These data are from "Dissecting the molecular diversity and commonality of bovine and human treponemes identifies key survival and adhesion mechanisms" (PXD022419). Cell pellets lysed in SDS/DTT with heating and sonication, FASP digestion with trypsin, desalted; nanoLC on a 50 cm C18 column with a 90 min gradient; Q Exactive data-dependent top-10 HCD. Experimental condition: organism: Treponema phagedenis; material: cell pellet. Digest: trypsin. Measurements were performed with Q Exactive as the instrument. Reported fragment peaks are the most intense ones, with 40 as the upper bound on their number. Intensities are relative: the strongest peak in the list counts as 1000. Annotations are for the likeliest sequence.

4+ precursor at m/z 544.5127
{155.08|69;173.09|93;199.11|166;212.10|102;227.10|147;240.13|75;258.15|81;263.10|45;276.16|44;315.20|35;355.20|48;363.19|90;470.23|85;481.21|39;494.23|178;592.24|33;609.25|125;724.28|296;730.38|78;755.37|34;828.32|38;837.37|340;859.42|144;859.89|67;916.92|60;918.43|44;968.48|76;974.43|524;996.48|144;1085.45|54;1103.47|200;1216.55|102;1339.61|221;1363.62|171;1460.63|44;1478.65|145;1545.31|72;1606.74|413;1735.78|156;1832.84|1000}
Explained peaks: 276.16 y2; 363.19 y3; 494.23 y4; 609.25 y5; 724.28 y6; 837.37 y7; 974.43 y8; 1103.47 y9; 1216.55 y10; 1363.62 y11; 1478.65 y12; 1606.74 y13; 1735.78 y14; 1832.84 y15; 916.92 y15²⁺; 173.09 b2; 258.15 y2-H2O; 1085.45 y9-H2O; 1460.63 y12-H2O; 155.08 b2-H2O; 212.10 b3-H2O; 199.11 internal-PE-CO; 227.10 internal-PE; 263.10 internal-DF; 355.20 internal-PEK; 470.23 internal-PEKD; 481.21 internal-HLDD; 730.38 internal-PEKDFL
Proposed peptides:
* ATGIPEKDFLEHLDDMSEK, probability 99%
Mods: none; Precursor error: +0.7 ppm; Cleavages seen: 15 of 18; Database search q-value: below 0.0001; Measured neutral mass: 2174.022 Da; Order not fixed by the main ion series: A1-T2, G3-I4, E18-K19